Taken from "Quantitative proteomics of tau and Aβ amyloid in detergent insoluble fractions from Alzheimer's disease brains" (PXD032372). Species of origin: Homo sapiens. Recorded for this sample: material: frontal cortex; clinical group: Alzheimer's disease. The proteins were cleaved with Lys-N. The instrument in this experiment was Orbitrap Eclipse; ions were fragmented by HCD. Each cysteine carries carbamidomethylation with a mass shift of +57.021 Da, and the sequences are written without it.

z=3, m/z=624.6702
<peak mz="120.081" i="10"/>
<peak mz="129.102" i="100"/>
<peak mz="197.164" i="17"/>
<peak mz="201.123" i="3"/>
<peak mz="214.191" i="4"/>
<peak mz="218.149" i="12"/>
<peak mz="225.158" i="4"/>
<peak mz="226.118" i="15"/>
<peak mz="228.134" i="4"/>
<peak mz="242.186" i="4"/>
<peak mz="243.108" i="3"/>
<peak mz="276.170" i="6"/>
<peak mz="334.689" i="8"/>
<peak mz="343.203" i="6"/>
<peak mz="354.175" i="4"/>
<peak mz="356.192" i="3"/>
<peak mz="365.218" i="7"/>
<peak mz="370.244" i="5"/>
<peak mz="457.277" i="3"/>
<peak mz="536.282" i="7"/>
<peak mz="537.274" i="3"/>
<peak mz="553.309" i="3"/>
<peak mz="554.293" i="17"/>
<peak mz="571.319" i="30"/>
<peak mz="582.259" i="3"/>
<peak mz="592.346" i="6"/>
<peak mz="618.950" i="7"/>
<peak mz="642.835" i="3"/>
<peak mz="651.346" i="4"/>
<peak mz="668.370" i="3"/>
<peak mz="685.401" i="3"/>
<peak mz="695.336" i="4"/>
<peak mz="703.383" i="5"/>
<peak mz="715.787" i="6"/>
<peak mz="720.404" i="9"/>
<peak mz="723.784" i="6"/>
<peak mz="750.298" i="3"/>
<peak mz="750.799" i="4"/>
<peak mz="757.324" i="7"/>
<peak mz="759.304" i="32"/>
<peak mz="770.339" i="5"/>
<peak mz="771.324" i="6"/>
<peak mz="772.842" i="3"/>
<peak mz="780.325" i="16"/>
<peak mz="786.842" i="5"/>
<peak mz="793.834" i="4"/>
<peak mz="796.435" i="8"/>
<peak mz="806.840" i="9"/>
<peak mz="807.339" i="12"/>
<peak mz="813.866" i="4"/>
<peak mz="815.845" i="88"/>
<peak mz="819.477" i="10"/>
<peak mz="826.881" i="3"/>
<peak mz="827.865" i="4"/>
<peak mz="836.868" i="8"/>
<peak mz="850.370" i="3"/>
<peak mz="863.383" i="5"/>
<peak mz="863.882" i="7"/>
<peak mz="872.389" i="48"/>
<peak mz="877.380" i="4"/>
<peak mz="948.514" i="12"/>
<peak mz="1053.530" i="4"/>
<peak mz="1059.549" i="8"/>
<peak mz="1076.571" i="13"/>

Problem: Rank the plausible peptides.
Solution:
1. KQLSNPQQEVQNIFKA, very high

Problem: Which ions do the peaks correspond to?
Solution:
218.149 → y2
365.218 → y3
592.346 → y5
720.404 → y6
819.477 → y7
948.514 → y8
1076.571 → y9
651.346 → y11(2+)
370.244 → b3
457.277 → b4
571.319 → b5
668.370 → b6
334.689 → b6(2+)
796.435 → b7
1053.530 → b9
201.123 → y2-NH3
703.383 → y6-NH3
1059.549 → y9-NH3
642.835 → y11-NH3(2+)
120.081 → b2-H2O(2+)
553.309 → b5-H2O
554.293 → b5-NH3
354.175 → internal PQQ
356.192 → internal QNI

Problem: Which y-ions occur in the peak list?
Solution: y2, y3, y5, y6, y7, y8, y9 and y11.

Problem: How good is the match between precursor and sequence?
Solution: The theoretical value, m/z 624.6706, yields a relative error of -0.7 ppm.

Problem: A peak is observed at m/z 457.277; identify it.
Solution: mz=457.277; ion=b4; description=the first 4 residues (KQLS), charge 1+